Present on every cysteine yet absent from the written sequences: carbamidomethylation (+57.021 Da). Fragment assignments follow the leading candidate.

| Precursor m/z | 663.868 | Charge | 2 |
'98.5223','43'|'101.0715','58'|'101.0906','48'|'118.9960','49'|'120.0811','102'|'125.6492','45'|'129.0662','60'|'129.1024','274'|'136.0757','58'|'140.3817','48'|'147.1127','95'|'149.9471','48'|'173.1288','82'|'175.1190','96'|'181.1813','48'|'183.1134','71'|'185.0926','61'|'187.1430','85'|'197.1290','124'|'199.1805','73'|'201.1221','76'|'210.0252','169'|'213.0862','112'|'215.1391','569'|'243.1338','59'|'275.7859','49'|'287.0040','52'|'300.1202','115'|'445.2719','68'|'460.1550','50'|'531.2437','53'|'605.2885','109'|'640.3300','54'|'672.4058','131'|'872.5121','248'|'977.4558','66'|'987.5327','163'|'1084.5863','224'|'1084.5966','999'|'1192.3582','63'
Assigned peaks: y10 = 1084.5966 | a2 = 215.1391 | y1-H2O = 129.1024 | y8 = 872.5121 | y9 = 987.5327 | y6 = 672.4058 | int PDS = 300.1202 | int PD = 213.0862 | y1 = 147.1127 | y2-NH3 = 201.1221 | y4 = 445.2719 | int PD-CO = 185.0926 | b2 = 243.1338 | imm(Q) = 101.0715 | int PDSINI = 640.3300
Suggested sequence: EIPDSINIQVAK [near certain]
Mods: none; Elemental formula: C58H99N15O20; Share of listed intensity explained: 62%; Measured neutral mass: 1325.721 Da

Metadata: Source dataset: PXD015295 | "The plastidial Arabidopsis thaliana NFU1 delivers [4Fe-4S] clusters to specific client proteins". This one is from Arabidopsis thaliana. The digesting enzyme was trypsin. The instrument used was Q Exactive. Where isotope peaks gave a fragment's charge, it was converted to its singly charged m/z.